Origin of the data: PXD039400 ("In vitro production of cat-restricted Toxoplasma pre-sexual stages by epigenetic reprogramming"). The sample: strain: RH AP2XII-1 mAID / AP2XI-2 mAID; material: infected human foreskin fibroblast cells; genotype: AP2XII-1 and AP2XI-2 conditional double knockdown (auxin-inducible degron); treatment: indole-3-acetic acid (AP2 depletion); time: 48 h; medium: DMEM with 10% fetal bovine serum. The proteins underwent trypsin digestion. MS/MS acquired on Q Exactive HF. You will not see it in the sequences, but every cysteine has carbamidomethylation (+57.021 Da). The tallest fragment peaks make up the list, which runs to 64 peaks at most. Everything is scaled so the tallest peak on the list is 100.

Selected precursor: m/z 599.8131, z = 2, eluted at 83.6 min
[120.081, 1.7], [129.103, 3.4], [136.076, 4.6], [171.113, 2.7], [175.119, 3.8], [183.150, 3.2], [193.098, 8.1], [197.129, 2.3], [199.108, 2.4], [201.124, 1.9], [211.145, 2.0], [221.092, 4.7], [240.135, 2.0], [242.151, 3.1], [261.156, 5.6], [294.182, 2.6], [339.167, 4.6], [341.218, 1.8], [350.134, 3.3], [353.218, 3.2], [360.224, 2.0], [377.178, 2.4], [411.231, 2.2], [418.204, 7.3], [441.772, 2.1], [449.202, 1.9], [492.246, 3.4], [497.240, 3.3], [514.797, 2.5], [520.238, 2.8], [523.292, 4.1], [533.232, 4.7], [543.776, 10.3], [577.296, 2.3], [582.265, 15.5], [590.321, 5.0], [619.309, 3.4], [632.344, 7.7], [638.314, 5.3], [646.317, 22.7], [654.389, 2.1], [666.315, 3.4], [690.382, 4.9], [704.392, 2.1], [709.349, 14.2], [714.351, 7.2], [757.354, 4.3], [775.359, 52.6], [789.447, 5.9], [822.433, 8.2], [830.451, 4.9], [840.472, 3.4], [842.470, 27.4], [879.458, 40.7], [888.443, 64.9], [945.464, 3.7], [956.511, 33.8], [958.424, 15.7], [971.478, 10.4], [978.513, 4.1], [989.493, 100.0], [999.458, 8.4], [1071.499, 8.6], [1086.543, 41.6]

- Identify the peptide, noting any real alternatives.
  1) GYVGLADYVNK [99%]

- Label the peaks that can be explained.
  y2 (261.156); y3 (360.224); y4 (523.292); y5 (638.314); y6 (709.349); y7 (822.433); y8 (879.458); y9 (978.513); b2 (221.092); b4 (377.178); y1-H2O (129.103); a2 (193.098); imm Y (136.076)
Probably co-isolated: IPTLELDNER [z=2] - y1 (175.119); b2 (211.145); y3 (418.204); y4 (533.232); y5 (646.317); y6 (775.359); y7 (888.443); y8 (989.493); y9 (1086.543)